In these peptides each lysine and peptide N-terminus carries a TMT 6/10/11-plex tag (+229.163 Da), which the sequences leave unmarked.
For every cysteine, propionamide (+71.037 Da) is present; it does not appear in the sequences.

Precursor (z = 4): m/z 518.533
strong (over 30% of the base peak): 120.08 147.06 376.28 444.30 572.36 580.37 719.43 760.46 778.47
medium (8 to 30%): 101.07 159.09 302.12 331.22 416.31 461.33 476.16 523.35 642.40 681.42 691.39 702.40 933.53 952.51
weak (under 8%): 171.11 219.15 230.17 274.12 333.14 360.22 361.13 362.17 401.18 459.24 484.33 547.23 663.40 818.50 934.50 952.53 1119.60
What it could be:
1. TIQFVDWCPTGFK [99%]
Calculated monoisotopic mass: 2070.1014 Da | Bonds covered: 12 of 12 | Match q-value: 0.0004
Matched peaks: imm(Q) (101.07) | imm(F) (120.08) | imm(W) (159.09) | cleaved tag (230.17) | int(DW-CO) (274.12) | int(DW) (302.12) | b(1) (331.22) | int(WC-CO) (333.14) | int(WC) (361.13) | y(1) (376.28) | int(VDW) (401.18) | a(2) (416.31) | b(2) (444.30) | int(DWC) (476.16) | y(2) (523.35) | b(3) (572.36) | y(3) (580.37) | y(4)-H2O (663.40) | y(4) (681.42) | b(4)-NH3 (702.40) | b(4) (719.43) | y(5)-H2O (760.46) | y(5) (778.47) | b(5) (818.50) | b(6) (933.53) | y(6)-H2O (934.50) | y(6) (952.51) | b(7) (1119.60)

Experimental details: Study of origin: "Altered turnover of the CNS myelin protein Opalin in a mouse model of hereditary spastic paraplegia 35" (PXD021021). The sample was taken from Mus musculus. Sample details: material: brain myelin; mixed conditions: wild type and FA2H knockout at 6, 13 and 17 months. Digested with trypsin. MS used: LTQ Orbitrap Velos. Fragment m/z values are singly charged equivalents where a charge could be assigned, and as recorded otherwise.